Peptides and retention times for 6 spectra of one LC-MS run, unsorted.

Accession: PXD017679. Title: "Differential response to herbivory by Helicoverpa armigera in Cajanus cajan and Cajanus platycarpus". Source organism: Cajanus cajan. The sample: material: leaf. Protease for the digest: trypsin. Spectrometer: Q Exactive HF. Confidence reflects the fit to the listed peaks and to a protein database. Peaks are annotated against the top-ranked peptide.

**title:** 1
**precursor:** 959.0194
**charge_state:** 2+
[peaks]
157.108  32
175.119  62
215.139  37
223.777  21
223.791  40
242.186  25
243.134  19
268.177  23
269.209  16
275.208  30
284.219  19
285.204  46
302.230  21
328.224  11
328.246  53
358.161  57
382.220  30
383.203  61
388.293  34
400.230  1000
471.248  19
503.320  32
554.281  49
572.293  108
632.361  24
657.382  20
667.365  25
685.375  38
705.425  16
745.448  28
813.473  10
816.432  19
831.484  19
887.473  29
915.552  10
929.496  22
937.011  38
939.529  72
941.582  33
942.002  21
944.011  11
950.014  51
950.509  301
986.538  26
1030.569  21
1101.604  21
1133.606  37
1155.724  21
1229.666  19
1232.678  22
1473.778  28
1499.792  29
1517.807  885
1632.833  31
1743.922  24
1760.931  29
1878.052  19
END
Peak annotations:
175.119	y1
816.432	y9
887.473	y10
986.538	y11
1133.606	y12
1232.678	y13
667.365	y14 2+
1517.807	y16
1632.833	y17
1760.931	y18
285.204	b2
400.230	b3
1030.569	b9
1101.604	b10
1229.666	b12
157.108	y1-H2O
1499.792	y16-H2O
268.177	b2-NH3
382.220	b3-H2O
383.203	b3-NH3
950.014	precursor-H2O 2+
950.509	precursor-NH3 2+
Candidate: RKDPSTVFVAGASGQAGIR (very strong)
Recorded at 50.1 min

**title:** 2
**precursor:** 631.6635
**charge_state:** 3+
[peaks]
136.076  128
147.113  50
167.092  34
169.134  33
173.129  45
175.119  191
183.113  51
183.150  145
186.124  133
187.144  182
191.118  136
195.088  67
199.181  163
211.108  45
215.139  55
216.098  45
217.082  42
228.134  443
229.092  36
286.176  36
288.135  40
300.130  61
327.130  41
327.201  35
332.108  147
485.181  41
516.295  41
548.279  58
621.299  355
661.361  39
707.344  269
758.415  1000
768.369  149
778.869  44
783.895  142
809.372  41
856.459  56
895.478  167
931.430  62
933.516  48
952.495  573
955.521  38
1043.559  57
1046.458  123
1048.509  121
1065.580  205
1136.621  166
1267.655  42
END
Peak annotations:
175.119	y1
548.279	y6
661.361	y7
758.415	y8
895.478	y9
952.495	y10
1065.580	y11
1136.621	y12
1267.655	y13
783.895	y17 2+
228.134	b2
327.201	b3
211.108	b2-NH3
167.092	GH-CO internal
195.088	GH internal
229.092	NGG internal
300.130	NGGA internal
Candidate: INVNGGAMAIGHPLGSTGAR (very strong)
Recorded at 61.1 min

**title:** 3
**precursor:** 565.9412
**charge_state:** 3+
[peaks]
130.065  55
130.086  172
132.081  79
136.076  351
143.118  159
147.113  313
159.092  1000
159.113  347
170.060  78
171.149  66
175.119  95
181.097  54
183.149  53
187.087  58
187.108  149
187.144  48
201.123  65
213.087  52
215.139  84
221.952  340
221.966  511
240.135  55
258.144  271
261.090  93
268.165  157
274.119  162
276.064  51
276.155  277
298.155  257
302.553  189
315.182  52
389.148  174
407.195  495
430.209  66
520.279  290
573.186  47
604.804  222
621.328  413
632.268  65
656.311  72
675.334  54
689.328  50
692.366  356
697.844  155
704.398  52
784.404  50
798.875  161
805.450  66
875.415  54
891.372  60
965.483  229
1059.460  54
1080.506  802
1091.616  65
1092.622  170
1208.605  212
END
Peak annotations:
147.113	y1
276.155	y2
407.195	y3
520.279	y4
621.328	y5
692.366	y6
805.450	y7
965.483	y8
1080.506	y9
1208.605	y10
604.804	y10 2+
697.844	y11 2+
798.875	y13 2+
187.108	b2
891.372	b7
130.086	y1-NH3
258.144	y2-H2O
675.334	y6-NH3
689.328	y11-NH3 2+
159.113	a2
187.144	TL-CO internal
215.139	TL internal
261.090	ME internal
276.064	DC[Carbamidomethyl] internal
315.182	WK internal
389.148	SDW internal
430.209	DWK internal
159.092	immonium W
Candidate: VSDWKDC[Carbamidomethyl]LATLMEK (very strong)
Recorded at 88.1 min

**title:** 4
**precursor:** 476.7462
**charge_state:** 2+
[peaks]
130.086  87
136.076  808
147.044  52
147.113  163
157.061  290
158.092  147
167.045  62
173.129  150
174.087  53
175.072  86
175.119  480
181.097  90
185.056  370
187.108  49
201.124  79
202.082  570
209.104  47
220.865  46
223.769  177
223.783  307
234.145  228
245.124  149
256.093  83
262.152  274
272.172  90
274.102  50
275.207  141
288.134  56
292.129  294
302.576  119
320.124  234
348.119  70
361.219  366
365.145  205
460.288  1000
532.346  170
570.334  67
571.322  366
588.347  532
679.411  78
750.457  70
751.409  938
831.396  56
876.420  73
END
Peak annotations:
175.119	y1
262.152	y2
361.219	y3
460.288	y4
588.347	y5
751.409	y6
202.082	b2
365.145	b3
158.092	y1-NH3
245.124	y2-NH3
570.334	y5-H2O
571.322	y5-NH3
185.056	b2-NH3
348.119	b3-NH3
174.087	a2
187.108	VS internal
292.129	YQ internal
136.076	immonium Y
Candidate: SNYQVVSR (very strong)
Recorded at 29.7 min

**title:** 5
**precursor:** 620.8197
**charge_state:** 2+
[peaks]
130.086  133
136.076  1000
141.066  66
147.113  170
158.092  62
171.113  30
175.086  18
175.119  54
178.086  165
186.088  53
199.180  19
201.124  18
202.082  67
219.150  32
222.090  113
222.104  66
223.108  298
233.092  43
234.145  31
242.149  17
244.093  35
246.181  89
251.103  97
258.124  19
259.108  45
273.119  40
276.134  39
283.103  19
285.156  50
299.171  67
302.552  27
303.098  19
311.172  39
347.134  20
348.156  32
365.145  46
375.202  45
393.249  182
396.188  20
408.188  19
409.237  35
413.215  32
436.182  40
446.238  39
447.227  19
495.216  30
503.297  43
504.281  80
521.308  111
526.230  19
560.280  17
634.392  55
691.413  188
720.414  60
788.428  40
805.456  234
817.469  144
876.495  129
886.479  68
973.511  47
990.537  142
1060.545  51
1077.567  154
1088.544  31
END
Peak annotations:
147.113	y1
246.181	y2
393.249	y3
521.308	y4
634.392	y5
691.413	y6
805.456	y7
876.495	y8
990.537	y9
1077.567	y10
251.103	b2
365.145	b3
436.182	b4
130.086	y1-NH3
503.297	y4-H2O
504.281	y4-NH3
788.428	y7-NH3
973.511	y9-NH3
1060.545	y10-NH3
233.092	b2-H2O
347.134	b3-H2O
223.108	a2
408.188	a4
158.092	NA-CO internal
171.113	GL internal
186.088	NA internal
202.082	SN internal
242.149	LQ internal
273.119	SNA internal
276.134	QF internal
285.156	NGL internal
299.171	GLQ internal
375.202	QFV internal
413.215	NGLQ internal
446.238	GLQF internal
136.076	immonium Y
Candidate: YSNANGLQFVK (very strong)
Recorded at 56.7 min

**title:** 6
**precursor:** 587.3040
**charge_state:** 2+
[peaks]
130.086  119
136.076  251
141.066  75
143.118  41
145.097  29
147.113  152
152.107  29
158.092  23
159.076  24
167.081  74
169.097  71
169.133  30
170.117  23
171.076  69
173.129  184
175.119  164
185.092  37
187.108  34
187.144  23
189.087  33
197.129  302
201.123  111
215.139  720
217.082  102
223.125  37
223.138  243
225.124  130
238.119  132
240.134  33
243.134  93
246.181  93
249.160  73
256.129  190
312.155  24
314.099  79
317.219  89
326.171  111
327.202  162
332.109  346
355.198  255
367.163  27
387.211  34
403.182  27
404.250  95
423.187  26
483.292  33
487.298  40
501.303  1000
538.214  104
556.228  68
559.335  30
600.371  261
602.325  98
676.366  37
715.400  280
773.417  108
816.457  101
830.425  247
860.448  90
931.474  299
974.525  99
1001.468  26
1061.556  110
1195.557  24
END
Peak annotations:
147.113	y1
246.181	y2
317.219	y3
404.250	y4
501.303	y5
600.371	y6
715.400	y7
830.425	y8
931.474	y9
243.134	b2
130.086	y1-NH3
483.292	y5-H2O
225.124	b2-H2O
326.171	b3-H2O
556.228	b5-H2O
215.139	a2
141.066	SA-H2O internal
159.076	SA internal
167.081	PS-H2O internal
169.133	VP-CO internal
185.092	PS internal
189.087	TD-CO internal
197.129	VP internal
217.082	TD internal
238.119	PSA-H2O internal
256.129	PSA internal
312.155	DVP internal
314.099	TDD-H2O internal
332.109	TDD internal
355.198	VPSA internal
Candidate: ELTDDVPSAVK (very strong)
Recorded at 51.8 min